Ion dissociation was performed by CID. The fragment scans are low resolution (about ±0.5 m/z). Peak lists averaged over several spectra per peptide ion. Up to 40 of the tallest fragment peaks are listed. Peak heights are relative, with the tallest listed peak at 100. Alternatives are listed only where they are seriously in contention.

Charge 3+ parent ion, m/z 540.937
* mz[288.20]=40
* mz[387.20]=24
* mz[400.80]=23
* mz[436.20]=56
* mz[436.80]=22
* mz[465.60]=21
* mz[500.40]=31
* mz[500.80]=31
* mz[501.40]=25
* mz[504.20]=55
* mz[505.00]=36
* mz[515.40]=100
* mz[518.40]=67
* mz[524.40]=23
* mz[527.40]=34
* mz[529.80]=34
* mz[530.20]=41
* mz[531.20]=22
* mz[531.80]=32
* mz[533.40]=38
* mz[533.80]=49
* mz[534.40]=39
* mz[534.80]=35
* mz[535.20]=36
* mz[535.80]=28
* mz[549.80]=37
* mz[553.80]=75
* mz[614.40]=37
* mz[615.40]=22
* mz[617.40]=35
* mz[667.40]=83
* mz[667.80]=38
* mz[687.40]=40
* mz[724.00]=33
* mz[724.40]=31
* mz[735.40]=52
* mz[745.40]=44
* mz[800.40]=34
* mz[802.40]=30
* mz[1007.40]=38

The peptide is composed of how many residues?
Peptide length = 14 residues.

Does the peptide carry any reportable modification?
Yes, cyclisation to pyroglutamate on Q1.

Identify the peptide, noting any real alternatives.
Q(-17.03)ETHAAQEEVQVLR
Certainty: 0.99

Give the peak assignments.
288.20 [y2+], 387.20 [y3+], 436.80 [y7++], 500.80 [y8++], 504.20 [b9++ or y13+++], 515.40 [y4+], 553.80 [b10++], 614.40 [y5+], 667.40 [b12++], 724.00 [b13++], 1007.40 [b9+]

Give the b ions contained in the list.
b9, b10, b12 and b13.

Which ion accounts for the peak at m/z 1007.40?
m/z 1007.40 is identified as b9+, representing the first 9 residues (QETHAAQEE), charge 1+.

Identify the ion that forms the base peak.
What appears at m/z 515.40 is y4+, namely the last 4 residues (QVLR), charge 1+.